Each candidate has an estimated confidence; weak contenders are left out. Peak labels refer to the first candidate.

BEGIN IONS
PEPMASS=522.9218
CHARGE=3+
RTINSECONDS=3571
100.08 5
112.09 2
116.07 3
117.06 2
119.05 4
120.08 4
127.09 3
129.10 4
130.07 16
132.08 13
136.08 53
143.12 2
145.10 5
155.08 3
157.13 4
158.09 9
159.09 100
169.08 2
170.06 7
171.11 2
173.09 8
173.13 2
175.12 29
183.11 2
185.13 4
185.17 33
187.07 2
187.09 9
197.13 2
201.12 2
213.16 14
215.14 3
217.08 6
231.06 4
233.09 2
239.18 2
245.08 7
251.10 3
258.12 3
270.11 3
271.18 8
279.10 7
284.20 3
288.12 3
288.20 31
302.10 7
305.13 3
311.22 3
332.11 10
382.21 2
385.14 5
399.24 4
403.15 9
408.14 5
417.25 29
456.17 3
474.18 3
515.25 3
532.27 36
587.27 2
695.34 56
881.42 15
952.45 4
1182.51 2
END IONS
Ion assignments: 159.09 (W immonium) | 695.34 (y5) | 136.08 (Y immonium) | 532.27 (y4) | 185.17 (a2) | 288.20 (y2) | 417.25 (y3) | 175.12 (y1) | 881.42 (y6) | 213.16 (b2) | 332.11 (internal-TDD) | 158.09 (y1-NH3) | 403.15 (internal-ATDD) | 271.18 (y2-NH3) | 173.09 (internal-AT) | 279.10 (internal-YD) | 245.08 (internal-DE) | 302.10 (internal-DDA) | 217.08 (internal-TD) | 145.10 (internal-AT-CO) | 408.14 (internal-YDE) | 952.45 (y7) | 231.06 (internal-DD) | 399.24 (y3-H2O) | 270.11 (internal-ATD-H2O) | 251.10 (internal-YD-CO) | 288.12 (internal-ATD) | 155.08 (internal-AT-H2O) | 258.12 (internal-AW) | 515.25 (y4-NH3) | 284.20 (b3) | 1182.51 (y9) | 171.11 (internal-VA) | 143.12 (internal-VA-CO) | 112.09 (R-NH3 immonium) | 187.07 (internal-DA)
Assignment: LVATDDAWYDELR (prob. 0.99)
Precursor mass error: +4.7 ppm; Matched intensity: 82%; Bond coverage: 10 of 12; Neutral mass: 1565.744 Da; Order not fixed by the main ion series: L1-V2

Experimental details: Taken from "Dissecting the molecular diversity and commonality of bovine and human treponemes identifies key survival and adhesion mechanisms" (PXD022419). Recorded for this sample: material: cell pellet. The sample was digested using trypsin. Spectra were acquired on Q Exactive.